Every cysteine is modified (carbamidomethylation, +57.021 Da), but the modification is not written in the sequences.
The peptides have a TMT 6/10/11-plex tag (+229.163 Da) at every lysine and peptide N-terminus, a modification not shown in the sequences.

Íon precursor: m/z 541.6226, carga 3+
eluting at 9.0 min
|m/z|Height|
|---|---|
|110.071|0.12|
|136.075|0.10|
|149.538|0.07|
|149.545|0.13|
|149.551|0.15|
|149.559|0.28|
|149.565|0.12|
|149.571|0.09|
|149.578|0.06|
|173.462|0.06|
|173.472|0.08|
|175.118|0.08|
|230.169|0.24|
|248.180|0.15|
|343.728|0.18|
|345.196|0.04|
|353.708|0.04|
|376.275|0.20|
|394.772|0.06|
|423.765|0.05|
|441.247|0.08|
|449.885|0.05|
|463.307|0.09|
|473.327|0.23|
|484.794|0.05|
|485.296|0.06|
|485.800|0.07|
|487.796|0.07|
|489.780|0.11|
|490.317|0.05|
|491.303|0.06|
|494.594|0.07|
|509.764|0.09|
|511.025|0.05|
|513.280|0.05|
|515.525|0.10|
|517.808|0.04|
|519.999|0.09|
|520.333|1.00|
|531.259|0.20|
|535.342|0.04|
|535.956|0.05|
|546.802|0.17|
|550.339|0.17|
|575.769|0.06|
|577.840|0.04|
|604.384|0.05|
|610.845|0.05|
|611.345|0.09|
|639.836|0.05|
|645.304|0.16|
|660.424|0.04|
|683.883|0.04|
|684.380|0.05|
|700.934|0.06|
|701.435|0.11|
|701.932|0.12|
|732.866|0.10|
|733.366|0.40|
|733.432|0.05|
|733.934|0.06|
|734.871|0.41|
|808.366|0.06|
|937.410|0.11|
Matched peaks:
m/z 376.275: y1 +K
m/z 473.327: y2 +P
m/z 343.728: y4(2+) +GR
m/z 489.780: y6(2+) +YE
m/z 546.802: y7(2+) +N
m/z 639.836: y9(2+) +AN[Deamidated]
m/z 345.196: b1 +D
m/z 531.259: b3 +AN[Deamidated]
m/z 645.304: b4 +N
m/z 808.366: b5 +Y
m/z 937.410: b6 +E
m/z 575.769: b8(2+) +GR
m/z 136.075: immonium Y
m/z 230.169: tag ion
Proposed sequence: DAN[Deamidated]NYEGRPK
Est. probability: 0.98
Other possibilities: nothing close
Monoisotopic mass: 1621.8466 Da
Precursor error: -0.4 ppm
Cleavages seen: 7 of 9
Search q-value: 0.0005
Order not fixed by the main ion series: A2-N3, G7-R8

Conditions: The sample under study is from Thermochaetoides thermophila. The sample: strain: CGMCC 3.17990; material: mycelium; medium: CCM medium; time: 3 days growth; temperature: 30, 50 and 55 °C mixed in one TMT set; fraction: 5. The protease used was trypsin. The spectra come from Q Exactive Plus, and fragmentation was by HCD.